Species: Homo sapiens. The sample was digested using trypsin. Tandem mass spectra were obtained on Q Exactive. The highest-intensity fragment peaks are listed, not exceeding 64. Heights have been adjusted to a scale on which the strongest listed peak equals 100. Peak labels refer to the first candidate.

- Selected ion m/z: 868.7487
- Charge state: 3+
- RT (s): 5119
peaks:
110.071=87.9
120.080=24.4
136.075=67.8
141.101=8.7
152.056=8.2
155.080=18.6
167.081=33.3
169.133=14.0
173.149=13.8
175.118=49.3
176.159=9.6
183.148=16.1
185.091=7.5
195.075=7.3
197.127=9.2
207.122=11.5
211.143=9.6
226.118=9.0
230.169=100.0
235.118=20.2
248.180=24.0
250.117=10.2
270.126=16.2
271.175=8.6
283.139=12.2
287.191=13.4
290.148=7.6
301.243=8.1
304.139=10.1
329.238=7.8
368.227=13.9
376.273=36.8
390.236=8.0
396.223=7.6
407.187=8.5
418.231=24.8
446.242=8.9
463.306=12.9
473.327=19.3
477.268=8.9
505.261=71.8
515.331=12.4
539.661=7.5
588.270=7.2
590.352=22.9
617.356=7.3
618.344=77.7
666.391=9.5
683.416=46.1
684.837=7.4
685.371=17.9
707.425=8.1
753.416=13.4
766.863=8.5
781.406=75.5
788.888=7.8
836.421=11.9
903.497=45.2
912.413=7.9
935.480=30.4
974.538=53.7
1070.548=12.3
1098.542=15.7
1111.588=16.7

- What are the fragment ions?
  175.118 [y1], 515.331 [y5], 683.416 [y7], 903.497 [y9], 974.538 [y10], 1111.588 [y11], 912.413 [y17++], 287.191 [b1], 418.231 [b2], 505.261 [b3], 618.344 [b4], 781.406 [b5], 935.480 [b7], 1098.542 [b8], 271.175 [y2-NH3], 666.391 [y7-NH3], 766.863 [b12-H3PO4++], 390.236 [a2], 477.268 [a3], 590.352 [a4], 753.416 [a5], 1070.548 [a8], 155.080 [int(PG)], 207.122 [int(PH-CO)], 226.118 [int(PAG)], 235.118 [int(PH)], 283.139 [int(PAGG)], 396.223 [int(PAGGL)], 110.071 [H immonium], 136.075 [Y immonium], 230.169 [cleaved tag]

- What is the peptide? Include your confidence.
  [TMT6plex]-GMSIYPGYMS[Phospho]PHAGYPAGGLLR
Certainty: 99%